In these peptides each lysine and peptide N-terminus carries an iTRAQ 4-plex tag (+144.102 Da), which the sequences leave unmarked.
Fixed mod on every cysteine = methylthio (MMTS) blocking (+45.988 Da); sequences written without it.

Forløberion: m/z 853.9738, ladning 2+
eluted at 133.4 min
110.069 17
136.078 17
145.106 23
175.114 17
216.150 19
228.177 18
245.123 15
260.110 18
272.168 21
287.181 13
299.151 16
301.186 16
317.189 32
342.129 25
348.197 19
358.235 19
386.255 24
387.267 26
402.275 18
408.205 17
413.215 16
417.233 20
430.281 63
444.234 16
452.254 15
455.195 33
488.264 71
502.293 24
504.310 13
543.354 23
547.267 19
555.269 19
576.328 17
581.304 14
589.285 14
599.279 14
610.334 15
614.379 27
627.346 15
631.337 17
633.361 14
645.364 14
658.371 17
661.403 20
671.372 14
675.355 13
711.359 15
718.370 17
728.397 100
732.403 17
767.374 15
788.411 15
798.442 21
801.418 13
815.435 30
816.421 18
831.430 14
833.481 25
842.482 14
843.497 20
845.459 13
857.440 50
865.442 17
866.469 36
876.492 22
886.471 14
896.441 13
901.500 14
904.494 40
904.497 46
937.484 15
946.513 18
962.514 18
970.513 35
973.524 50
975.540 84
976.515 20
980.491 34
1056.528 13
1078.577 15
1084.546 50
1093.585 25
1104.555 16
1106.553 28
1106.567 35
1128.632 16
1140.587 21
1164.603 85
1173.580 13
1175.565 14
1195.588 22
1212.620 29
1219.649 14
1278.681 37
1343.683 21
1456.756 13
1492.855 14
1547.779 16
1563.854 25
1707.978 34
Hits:
  ATLIALDALTYAGNR [fairly confident]
Precursor mass error: -9.0 ppm
Explained intensity: 14%
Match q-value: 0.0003
Protein: dTDP-glucose 4,6-dehydratase (rfbB, A0A2W1KL37)
Neutral mass: 1705.933 Da
Stretches of unproven order: A8-R15
Labelled peaks:
136.078	immonium Y
216.150	b1
317.189	b2
430.281	b3
543.354	b4
845.459	p-NH3^2
865.442	y8
980.491	y9
1093.585	y10
1164.603	y11

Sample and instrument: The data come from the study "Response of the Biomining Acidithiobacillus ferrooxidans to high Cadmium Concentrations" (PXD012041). The material is from Acidithiobacillus ferrooxidans ATCC 53993. The sample: strain: ATCC 53993; material: cells; itraq mix: control (114), adapted to 100 mM CdSO4 (115), 60 min shock in 75 mM CdSO4 (116). Proteins were cut into peptides with trypsin. Acquisition was done on TripleTOF 5600.